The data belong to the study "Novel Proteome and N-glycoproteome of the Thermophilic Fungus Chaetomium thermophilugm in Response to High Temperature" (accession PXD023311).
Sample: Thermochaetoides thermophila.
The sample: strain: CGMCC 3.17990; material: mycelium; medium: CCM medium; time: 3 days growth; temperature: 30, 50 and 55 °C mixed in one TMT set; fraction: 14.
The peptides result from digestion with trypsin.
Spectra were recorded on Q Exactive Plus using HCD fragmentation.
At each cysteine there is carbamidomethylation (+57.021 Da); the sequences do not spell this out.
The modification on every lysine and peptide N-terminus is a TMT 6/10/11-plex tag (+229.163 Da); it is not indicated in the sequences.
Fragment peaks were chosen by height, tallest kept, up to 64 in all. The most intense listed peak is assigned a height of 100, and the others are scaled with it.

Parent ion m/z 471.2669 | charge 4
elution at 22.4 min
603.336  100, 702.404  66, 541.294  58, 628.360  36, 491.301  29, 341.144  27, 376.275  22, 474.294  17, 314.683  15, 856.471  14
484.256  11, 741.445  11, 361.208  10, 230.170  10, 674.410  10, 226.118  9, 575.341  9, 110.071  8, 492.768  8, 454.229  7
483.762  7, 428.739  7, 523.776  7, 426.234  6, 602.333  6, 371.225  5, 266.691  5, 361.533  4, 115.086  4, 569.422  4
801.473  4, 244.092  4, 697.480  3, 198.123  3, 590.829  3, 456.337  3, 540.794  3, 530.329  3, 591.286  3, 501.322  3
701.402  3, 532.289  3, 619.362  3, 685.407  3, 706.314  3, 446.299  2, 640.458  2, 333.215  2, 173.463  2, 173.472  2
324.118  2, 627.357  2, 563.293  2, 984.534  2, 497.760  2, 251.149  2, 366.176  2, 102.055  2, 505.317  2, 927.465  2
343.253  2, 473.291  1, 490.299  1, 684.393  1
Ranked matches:
* MLEVVPQDIHDK (prob. 0.99)
Formula: C78[13C]8H142N18[15N]2O24S
Mass error: -2.7 ppm
Protein match: Fructose-1,6-bisphosphatase (CTHT_0042460, G0SAJ0)
Organism: Chaetomium thermophilum
Neutral mass: 1881.038 Da
Order not fixed by the main ion series: none
Assignments: y1 376.28, y2 491.30, y3 628.36, y3++ 314.68, y4 741.45, y4++ 371.23, y5 856.47, y5++ 428.74, y6 984.53, y6++ 492.77, y7++ 541.29, y8++ 590.83, b1 361.21, b2 474.29, b3 603.34, b4 702.40, b5 801.47, y2-H2O 473.29, y6-H2O++ 483.76, y6-NH3++ 484.26, y7-H2O++ 532.29, b4-H2O 684.39, a1 333.22, a2 446.30, a3 575.34, a4 674.41, internal PQ-CO 198.12, internal PQ 226.12, internal QD 244.09, internal IH 251.15, internal PQD 341.14, internal DIH 366.18, internal PQDI 454.23, internal PQDIH 591.29, internal PQDIHD 706.31, imm(E) 102.06, imm(H) 110.07, intact tag 230.17
Further peaks fit a co-eluting peptide: ILIAGPNEK [z=3] - b2 456.34, y2 505.32, b3 569.42, y3 619.36, b4 640.46, b5 697.48